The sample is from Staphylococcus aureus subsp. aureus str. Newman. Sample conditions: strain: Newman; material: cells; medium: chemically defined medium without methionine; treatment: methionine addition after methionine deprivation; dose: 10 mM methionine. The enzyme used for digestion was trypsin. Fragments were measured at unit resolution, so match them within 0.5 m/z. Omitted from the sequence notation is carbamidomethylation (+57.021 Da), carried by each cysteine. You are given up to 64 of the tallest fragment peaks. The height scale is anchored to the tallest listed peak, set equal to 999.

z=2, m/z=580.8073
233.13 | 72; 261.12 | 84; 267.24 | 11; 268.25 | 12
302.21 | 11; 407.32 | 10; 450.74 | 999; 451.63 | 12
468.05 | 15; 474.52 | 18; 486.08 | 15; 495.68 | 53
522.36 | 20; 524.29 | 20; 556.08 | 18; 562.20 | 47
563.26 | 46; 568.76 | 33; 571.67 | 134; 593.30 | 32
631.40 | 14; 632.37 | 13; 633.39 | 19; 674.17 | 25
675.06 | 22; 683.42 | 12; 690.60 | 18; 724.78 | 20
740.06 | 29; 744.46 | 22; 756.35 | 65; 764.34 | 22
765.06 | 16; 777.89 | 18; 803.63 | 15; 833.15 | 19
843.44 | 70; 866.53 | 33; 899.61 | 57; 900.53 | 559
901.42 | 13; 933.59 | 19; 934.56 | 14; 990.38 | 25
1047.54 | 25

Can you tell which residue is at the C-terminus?
K, that is, lysine.

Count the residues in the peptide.
Peptide length = 9 residues.

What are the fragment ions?
- 900.53: y(7)
- 450.74: y(7)++
- 1047.54: y(8) +F
- 261.12: b(2) +LF
- 764.34: b(6)
- 233.13: a(2)
- 571.67: p-H2O++
- 901.42: y(7) isotope

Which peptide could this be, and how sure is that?
1. LFPENYEIK(+8): 0.99

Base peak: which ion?
m/z 450.74: y(7)++, the last 7 residues (PENYEIK), charge 2+.

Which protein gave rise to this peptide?
Beta sliding clamp (dnaN, P0A024), residues 255 to 263; number of other genes with the same peptide: 1.